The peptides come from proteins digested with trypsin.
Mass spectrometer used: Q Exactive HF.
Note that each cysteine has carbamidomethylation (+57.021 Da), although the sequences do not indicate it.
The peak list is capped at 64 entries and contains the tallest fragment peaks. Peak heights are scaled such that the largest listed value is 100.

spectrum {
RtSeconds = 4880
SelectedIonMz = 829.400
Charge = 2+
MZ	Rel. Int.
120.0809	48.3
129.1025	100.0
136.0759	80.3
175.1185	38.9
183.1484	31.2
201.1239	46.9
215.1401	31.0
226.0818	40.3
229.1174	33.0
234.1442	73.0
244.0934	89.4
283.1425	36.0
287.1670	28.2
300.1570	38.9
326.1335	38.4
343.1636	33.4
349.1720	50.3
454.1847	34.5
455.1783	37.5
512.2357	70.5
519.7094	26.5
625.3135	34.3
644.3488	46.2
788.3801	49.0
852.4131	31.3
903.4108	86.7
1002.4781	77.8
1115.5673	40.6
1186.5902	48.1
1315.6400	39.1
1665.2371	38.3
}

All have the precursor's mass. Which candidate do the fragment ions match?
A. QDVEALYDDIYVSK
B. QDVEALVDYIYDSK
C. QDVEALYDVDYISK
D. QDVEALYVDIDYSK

Option B, QDVEALVDYIYDSK.

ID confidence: firm
Annotation: y1-H2O (129.1025); b2 (244.0934); y7 (903.4108); immonium Y (136.0759); y8 (1002.4781); y2 (234.1442); y4 (512.2357); y3 (349.1720); y6 (788.3801); y10 (1186.5902); internal VE-CO (201.1239); y9 (1115.5673); b2-H2O (226.0818); y11 (1315.6400); internal VEA (300.1570); b3-NH3 (326.1335); b4-NH3 (455.1783); y5 (625.3135); b3 (343.1636); internal VE (229.1174); b8-H2O (852.4131)